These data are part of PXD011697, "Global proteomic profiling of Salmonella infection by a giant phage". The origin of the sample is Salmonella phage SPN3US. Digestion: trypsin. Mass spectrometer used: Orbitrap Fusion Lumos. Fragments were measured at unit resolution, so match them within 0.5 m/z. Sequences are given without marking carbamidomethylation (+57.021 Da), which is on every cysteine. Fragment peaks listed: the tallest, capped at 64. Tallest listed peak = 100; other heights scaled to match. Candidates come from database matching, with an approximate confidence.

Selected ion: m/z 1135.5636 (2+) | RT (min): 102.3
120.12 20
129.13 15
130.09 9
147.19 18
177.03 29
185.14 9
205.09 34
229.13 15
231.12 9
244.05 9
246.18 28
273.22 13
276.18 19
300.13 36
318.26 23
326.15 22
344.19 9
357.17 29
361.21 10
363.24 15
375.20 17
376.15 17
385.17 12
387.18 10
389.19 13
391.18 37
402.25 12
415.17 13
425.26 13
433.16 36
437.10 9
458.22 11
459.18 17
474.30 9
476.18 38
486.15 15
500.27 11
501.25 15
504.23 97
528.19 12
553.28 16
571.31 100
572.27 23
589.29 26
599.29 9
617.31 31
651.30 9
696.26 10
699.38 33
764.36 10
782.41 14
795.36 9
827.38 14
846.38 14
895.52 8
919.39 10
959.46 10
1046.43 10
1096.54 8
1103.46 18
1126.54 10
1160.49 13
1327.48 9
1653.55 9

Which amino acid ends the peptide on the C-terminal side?
Lysine (K)

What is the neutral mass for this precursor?
The expression (m/z − 1.00728) × 2 evaluates to 2269.113 Da.

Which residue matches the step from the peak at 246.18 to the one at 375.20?
Gap of 129.02 observed, consistent with residue mass 129.04 for glutamate (E).

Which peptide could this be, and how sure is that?
GFLDAIFDCANSLM(ox)KPVEVK
ID confidence: 99%

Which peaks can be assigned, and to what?
120.12 imm(F) | 129.13 y1-H2O | 147.19 y1 | 177.03 a2 | 205.09 b2 | 229.13 y2-NH3 | 246.18 y2 | 300.13 b3-H2O | 318.26 b3 | 357.17 y3-H2O | 375.20 y3 | 415.17 b4-H2O | 433.16 b4 | 474.30 y4 | 476.18 a5 | 486.15 b5-H2O | 504.23 b5 | 553.28 y5-H2O | 571.31 y5 | 572.27 y5 13C | 589.29 a6 | 599.29 b6-H2O | 617.31 b6 | 696.26 y12++ | 699.38 y6 | 764.36 b7 | 827.38 y14++ | 846.38 y7 | 919.39 y16++ | 959.46 y8 | 1046.43 y9 | 1126.54 precursor-H2O++ | 1160.49 y10

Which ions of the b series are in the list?
b2, b3, b4, b5, b6 and b7.

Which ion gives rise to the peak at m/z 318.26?
Ion b3 is the peak at m/z 318.26: the first 3 residues (GFL), charge 1+.